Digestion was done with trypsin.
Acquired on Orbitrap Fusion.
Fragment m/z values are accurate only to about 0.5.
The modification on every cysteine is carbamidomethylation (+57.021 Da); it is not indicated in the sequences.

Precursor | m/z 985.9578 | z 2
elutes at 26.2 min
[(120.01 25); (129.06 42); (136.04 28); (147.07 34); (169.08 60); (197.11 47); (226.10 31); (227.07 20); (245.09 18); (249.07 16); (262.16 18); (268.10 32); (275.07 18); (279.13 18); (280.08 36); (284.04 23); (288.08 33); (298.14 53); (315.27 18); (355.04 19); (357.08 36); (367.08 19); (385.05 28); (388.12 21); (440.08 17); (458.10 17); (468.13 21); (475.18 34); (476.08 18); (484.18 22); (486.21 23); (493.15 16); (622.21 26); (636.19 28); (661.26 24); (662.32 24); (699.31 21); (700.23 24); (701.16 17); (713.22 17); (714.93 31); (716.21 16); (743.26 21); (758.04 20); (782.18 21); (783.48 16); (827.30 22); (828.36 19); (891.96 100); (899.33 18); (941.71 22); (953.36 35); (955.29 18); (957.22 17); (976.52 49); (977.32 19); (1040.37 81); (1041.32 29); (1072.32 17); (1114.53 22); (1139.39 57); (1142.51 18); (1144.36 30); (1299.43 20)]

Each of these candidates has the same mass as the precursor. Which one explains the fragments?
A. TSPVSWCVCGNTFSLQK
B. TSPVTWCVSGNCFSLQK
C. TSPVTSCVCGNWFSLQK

Select B (TSPVTWCVSGNCFSLQK). Ion types: b and y; matched: 7 for A, 14 for B and 11 for C.

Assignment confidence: confident
Annotation: F immonium at 120.01, y1-H2O at 129.06, y1 at 147.07, b3-H2O at 268.10, y2 at 275.07, a4 at 357.08, b4-H2O at 367.08, b4 at 385.05, y3 at 388.12, a5 or y4-NH3 at 458.10, b5-H2O at 468.13, y4 at 475.18, b5 at 486.21, y5 at 622.21, y12++ at 743.26, y6 at 782.18, y15++ at 891.96, y8 at 953.36, precursor-H2O++ at 976.52, y9 at 1040.37, y9 isotope at 1041.32, y10 at 1139.39, y11 at 1299.43